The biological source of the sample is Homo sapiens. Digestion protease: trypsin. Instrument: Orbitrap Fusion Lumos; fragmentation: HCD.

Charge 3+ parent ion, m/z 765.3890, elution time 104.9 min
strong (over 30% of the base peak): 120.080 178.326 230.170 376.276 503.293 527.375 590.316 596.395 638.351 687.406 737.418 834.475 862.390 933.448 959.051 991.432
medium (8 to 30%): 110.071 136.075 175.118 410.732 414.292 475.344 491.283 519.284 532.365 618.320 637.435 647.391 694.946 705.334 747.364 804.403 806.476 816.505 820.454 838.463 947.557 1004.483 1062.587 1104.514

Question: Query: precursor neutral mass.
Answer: Multiplying (m/z − 1.00728) by 3 gives a neutral mass of 2293.145 Da.

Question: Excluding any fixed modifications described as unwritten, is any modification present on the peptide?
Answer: Yes, this peptide carries a TMT 6/10/11-plex tag on the N-terminus and carbamidomethylation on C4.

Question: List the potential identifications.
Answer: {"(+229.16)-ALLC(+57.02)FLDQLEDEDVQTR": "99%"}

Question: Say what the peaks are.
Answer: immonium F at 120.080; y1 at 175.118; intact tag at 230.170; b2 at 414.292; y4 at 503.293; b3 at 527.375; y5 at 618.320; b4 at 687.406; y6 at 747.364; a5 at 806.476; b5 at 834.475; y7 at 862.390; b6 at 947.557; y8 at 991.432; b7 at 1062.587; y9 at 1104.514

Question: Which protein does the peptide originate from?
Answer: Rho family-interacting cell polarization regulator 1 (RIPOR1, Q6ZS17), residues 1134 to 1150.